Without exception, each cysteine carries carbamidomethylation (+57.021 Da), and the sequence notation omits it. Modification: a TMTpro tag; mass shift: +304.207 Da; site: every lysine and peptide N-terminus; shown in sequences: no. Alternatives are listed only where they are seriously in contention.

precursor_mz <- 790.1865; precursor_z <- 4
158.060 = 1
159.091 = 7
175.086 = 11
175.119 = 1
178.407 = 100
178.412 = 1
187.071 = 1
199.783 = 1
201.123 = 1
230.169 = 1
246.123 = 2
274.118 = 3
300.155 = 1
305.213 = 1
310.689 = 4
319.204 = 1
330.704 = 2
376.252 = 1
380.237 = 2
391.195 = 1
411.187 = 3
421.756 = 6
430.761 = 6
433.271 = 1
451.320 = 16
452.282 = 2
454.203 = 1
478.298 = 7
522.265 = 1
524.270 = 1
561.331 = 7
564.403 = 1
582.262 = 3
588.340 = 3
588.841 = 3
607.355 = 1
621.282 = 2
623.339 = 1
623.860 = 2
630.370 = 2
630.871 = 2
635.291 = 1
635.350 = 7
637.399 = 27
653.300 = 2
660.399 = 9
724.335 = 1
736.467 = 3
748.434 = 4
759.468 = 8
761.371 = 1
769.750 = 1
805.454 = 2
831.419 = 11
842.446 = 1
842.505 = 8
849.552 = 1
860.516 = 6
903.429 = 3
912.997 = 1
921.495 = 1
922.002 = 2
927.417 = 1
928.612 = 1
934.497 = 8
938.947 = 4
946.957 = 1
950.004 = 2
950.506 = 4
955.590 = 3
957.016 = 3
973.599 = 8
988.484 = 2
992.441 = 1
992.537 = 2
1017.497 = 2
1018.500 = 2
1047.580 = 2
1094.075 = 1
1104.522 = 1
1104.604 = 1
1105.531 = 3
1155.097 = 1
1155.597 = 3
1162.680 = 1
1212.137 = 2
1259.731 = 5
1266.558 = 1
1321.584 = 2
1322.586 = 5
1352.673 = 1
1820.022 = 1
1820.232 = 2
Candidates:
1) AGQVVTIW[+15.9949]AAGAGATHSPPTDLVWK (prob. 75%)
Fragment assignments: 159.091 = W immonium; 305.213 = intact tag; 310.689 = y2-NH3²⁺; 319.204 = y2²⁺; 376.252 = b1; 411.187 = PPTD internal; 433.271 = b2; 451.320 = y1; 524.270 = PPTDL internal; 561.331 = b3; 623.339 = PPTDLV internal; 630.370 = y8²⁺; 630.871 = y8²⁺ isotope; 637.399 = y2; 660.399 = b4; 736.467 = y3; 759.468 = b5; 842.505 = b6-H2O; 849.552 = y4; 860.516 = b6; 950.004 = b17²⁺; 950.506 = b17²⁺ isotope; 955.590 = b7-H2O; 973.599 = b7; 1155.097 = b21²⁺; 1155.597 = b21²⁺ isotope; 1162.680 = y7; 1259.731 = y8

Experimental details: Biological source: Homo sapiens. Digestion was done with trypsin. Instrument used: Orbitrap Fusion Lumos. Fragmentation used: HCD.